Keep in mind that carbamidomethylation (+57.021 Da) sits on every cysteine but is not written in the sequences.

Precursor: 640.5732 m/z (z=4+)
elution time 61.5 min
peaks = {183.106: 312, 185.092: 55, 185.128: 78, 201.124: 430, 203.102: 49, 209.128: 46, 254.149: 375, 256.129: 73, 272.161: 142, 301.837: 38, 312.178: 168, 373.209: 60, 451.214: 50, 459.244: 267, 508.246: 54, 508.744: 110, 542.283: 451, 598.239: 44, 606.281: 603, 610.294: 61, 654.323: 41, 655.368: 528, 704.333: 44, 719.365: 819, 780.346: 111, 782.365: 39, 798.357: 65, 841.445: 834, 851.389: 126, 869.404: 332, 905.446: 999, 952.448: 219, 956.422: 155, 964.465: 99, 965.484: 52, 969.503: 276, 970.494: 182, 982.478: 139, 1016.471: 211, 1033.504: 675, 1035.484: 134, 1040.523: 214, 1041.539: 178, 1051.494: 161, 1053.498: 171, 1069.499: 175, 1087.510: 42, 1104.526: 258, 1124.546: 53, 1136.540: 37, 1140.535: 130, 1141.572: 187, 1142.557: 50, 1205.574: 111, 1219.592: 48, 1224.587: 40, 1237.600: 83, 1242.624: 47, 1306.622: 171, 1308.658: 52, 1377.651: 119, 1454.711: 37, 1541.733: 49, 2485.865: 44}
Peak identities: internal TT-H2O at 185.092, internal AL at 185.128, b(2) at 201.124, internal TT at 203.102, b(3)-H2O at 254.149, b(3) at 272.161, y(2) at 312.178, internal SALT at 373.209, y(3) at 459.244, y(7)-NH3²⁺ at 508.744, y(4)-CH4SO at 542.283, y(4) at 606.281, y(5)-CH4SO at 655.368, y(5) at 719.365, y(6)-CH4SO at 841.445, y(6) at 905.446, b(9)-H2O at 964.465, y(7)-CH4SO at 969.503, b(9) at 982.478, y(7)-NH3 at 1016.471, y(7) at 1033.504, b(10)-H2O at 1051.494, b(10) at 1069.499, y(8)-NH3 at 1087.510, y(8) at 1104.526, b(20)²⁺ at 1124.546, y(9) at 1205.574, y(10)-CH4SO at 1242.624, y(10) at 1306.622, y(11) at 1377.651
Candidate sequences:
#1 LSALTETHESIATTAQWIM[+15.9949]FHR [99%]
PTMs: oxidation on M19
Chemical formula: C113H175N31O35S
Calculated monoisotopic mass: 2558.2588 Da
Precursor error: +1.9 ppm
Matched intensity: 71%
Protein: CID domain-containing protein (SMACR_04470, A0A8S8ZYL9)
Protein's organism: Sordaria macrospora

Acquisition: The sample comes from Sordaria macrospora. Sample details: strain: R19027 (wild type); genotype: wild type; genome: PRJNA391581; material: mycelium; time: 7 days; medium: BMM liquid medium; method: trypsin digestion, pH 8. Protease for the digest: trypsin.